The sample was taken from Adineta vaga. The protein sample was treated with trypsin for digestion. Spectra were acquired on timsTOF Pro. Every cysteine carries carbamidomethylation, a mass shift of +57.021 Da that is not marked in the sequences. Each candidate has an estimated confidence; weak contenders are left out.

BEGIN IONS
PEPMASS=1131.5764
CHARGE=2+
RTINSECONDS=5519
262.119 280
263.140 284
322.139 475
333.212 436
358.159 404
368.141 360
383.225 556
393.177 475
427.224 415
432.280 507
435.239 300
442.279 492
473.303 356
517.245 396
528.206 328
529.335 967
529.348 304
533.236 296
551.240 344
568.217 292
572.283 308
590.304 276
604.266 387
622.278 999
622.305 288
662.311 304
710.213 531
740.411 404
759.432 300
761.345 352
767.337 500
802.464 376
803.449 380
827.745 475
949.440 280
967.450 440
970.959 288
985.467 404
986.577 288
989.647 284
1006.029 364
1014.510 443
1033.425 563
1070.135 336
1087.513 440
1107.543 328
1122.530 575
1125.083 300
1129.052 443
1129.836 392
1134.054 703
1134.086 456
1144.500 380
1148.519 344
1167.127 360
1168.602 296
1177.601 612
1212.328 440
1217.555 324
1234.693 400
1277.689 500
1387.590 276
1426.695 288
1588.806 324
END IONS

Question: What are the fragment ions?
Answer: y3 +SVK at 333.212 | y4 +V at 432.280 | y5 +P at 529.335 | y7 +CL at 802.464 | y9 +AL at 986.577 | y11 +YQ at 1277.689 | y18(2+) at 1014.510 | b3 +SFS at 322.139 | b5 +QT at 551.240 | b6 +A at 622.278 | b9 +YSI at 985.467 | b10 +Y at 1148.519 | y18-NH3(2+) at 1006.029 | b5-H2O at 533.236 | b6-H2O at 604.266 | b7-H2O at 767.337 | b9-H2O at 967.450 | int(PVSV) at 383.225

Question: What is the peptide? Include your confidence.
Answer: SFSQTAYSIYQALCLPVSVK
Confidence: 99%